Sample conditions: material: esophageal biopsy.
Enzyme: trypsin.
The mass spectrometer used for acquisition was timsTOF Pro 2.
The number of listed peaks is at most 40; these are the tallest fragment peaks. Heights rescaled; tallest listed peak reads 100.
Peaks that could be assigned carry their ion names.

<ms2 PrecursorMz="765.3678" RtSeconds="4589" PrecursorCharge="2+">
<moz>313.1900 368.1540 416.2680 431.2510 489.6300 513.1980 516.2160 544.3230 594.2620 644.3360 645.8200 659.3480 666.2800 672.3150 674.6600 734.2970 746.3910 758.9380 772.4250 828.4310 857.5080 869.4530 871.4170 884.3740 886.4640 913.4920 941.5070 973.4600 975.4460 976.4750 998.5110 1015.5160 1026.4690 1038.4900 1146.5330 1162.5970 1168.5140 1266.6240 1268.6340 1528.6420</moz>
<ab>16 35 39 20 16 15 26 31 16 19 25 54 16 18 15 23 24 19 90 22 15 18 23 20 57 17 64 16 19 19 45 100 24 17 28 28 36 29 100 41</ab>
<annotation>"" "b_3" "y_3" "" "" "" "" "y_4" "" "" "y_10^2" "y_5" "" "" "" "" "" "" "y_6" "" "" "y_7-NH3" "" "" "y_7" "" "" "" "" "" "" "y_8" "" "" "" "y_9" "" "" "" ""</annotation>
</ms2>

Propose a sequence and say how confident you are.
(-17.03)-QQQFENLDQQLR
How sure: very strong